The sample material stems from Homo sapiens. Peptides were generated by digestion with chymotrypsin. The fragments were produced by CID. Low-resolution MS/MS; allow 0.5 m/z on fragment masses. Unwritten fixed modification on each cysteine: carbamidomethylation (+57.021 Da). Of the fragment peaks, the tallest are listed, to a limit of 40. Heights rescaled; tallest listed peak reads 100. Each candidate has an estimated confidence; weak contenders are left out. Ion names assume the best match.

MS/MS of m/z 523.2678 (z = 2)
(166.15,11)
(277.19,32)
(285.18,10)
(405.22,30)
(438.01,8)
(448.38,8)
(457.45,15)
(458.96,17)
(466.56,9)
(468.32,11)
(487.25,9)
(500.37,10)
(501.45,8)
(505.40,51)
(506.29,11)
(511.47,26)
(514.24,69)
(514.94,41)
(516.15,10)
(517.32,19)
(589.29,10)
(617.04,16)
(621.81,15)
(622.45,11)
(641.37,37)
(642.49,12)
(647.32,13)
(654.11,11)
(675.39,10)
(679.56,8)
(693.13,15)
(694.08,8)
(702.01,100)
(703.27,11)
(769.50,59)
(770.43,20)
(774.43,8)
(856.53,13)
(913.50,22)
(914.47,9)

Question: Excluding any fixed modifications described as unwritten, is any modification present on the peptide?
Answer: No reportable modification.

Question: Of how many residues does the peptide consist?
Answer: It has 10 residues.

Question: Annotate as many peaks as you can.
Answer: 277.19 = y3 +SGN | 405.22 = y4 +Q | 589.29 = y6 +AL | 703.27 = y7 +N | 641.37 = b6 | 769.50 = b7 +Q | 856.53 = b8 +S | 913.50 = b9 +G | 457.45 = b9^2+ or b4 | 500.37 = a5 or y5-18 | 514.24 = prec-18^2+ | 642.49 = b6 isotope | 770.43 = b7 isotope | 914.47 = b9 isotope

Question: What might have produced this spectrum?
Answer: KVDNALQSGN - 0.99

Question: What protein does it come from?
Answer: Immunoglobulin kappa constant (IGKC, P01834), residues 42 to 51 (shared; other genes: 1).